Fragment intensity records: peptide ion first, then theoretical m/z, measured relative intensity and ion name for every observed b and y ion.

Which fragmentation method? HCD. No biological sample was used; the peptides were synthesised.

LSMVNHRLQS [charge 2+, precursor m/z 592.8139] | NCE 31
106.050 60 y1
201.123 330 b2
234.108 80 y2
332.164 200 b3
377.701 130 y6++
419.721 120 b7++
427.236 310 y7++
431.232 80 b4
476.263 110 b8++
492.756 769 y8++
503.294 230 y4
536.272 919 y9++
540.293 639 b9++
640.353 490 y5
682.334 60 b6
754.395 999 y6
838.435 90 b7
853.464 509 y7
951.519 90 b8
984.504 320 y8
1071.536 170 y9

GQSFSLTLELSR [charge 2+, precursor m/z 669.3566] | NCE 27
175.119 50 y1
186.087 549 b2
262.151 130 y2
273.119 270 b3
375.235 140 y3
420.188 50 b4
504.278 240 y4
507.220 30 b5
576.817 30 y10++
617.362 280 y5
620.304 40 b6
718.409 709 y6
831.493 420 y7
918.525 879 y8
1065.594 500 y9
1152.626 999 y10

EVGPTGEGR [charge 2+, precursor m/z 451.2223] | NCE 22
175.119 60 y1
229.118 180 b2
232.140 220 y2
260.130 10 y5++
286.140 50 b3
308.656 420 y6++
337.167 999 y7++
361.183 70 y3
386.701 60 y8++
418.204 500 y4
519.252 160 y5
616.305 230 y6
673.326 769 y7

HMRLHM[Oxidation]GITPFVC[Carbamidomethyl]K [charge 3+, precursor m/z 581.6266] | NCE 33
147.113 370 y1
269.107 110 b2
307.143 999 y2
325.670 70 y5++
338.179 220 b5++
376.194 40 y6++
406.212 180 y3
411.697 180 b6++
425.208 60 b3
440.207 350 b7++
496.749 310 b8++
547.273 500 b9++
553.280 90 y4
595.800 130 b10++
603.294 20 y10++
650.333 450 y5
669.334 609 b11++
675.351 240 b5
718.868 200 b12++
737.887 60 y12++
751.381 210 y6
798.883 20 b13++
803.407 180 y13++
822.386 20 b6
864.465 30 y7
879.408 20 b7
921.486 130 y8
992.492 80 b8
1068.522 20 y9
1093.539 50 b9

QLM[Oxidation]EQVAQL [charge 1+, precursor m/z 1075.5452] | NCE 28
242.150 183 b2
260.160 100 y2
331.198 100 y3
389.185 300 b3
518.228 916 b4
558.325 133 y5
646.286 866 b5
687.367 83 y6
745.355 999 b6
816.392 733 b7
834.403 50 y7
944.451 383 b8

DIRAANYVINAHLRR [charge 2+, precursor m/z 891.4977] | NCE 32
175.119 999 y1
385.219 45 b3
804.442 409 b14++
833.984 954 y14++
1607.876 136 b14

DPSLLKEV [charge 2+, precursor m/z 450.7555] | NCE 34
118.086 519 y1
213.087 859 b2
247.129 120 y2
300.119 649 b3
301.200 20 y5++
375.224 999 y3
392.216 30 b7++
393.242 829 y7++
413.203 120 b4
488.308 529 y4
526.287 120 b5
601.392 160 y5
654.382 10 b6
688.424 360 y6
783.425 60 b7
785.477 20 y7

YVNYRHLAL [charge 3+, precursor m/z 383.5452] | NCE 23
132.102 310 y1
203.139 140 y2
263.139 100 b2
348.677 20 b5++
417.206 410 b6++
443.748 679 y7++
453.282 20 y4
473.748 250 b7++
493.283 999 y8++
509.267 230 b8++
609.383 20 y5
696.346 50 b5
772.446 50 y6
833.405 220 b6
886.489 20 y7

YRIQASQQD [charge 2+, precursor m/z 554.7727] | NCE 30
134.045 130 y1
262.103 539 y2
281.161 50 b4++
316.679 110 b5++
320.172 200 b2
360.195 170 b6++
390.162 40 y3
424.225 150 b7++
433.256 120 b3
477.194 40 y4
488.254 170 b8++
548.231 30 y5
561.314 689 b4
632.352 839 b5
719.383 709 b6
789.374 10 y7
847.442 999 b7
975.501 40 b8

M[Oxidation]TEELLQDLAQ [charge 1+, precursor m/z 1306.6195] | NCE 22
507.176 50 b4
574.283 110 y5
620.260 170 b5
687.367 80 y6
733.344 300 b6
800.451 20 y7
861.402 320 b7
929.494 20 y8
976.429 500 b8
1089.513 749 b9
1160.550 999 b10

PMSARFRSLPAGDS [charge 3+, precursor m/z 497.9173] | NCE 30
106.050 310 y1
221.077 130 y2
229.101 30 b2
423.724 20 b7++
446.188 30 y5
467.240 40 b8++
523.782 130 b9++
572.308 30 b10++
588.810 30 y11++
607.827 260 b11++
632.326 270 y12++
636.338 559 b12++
693.851 999 b13++
697.846 330 y13++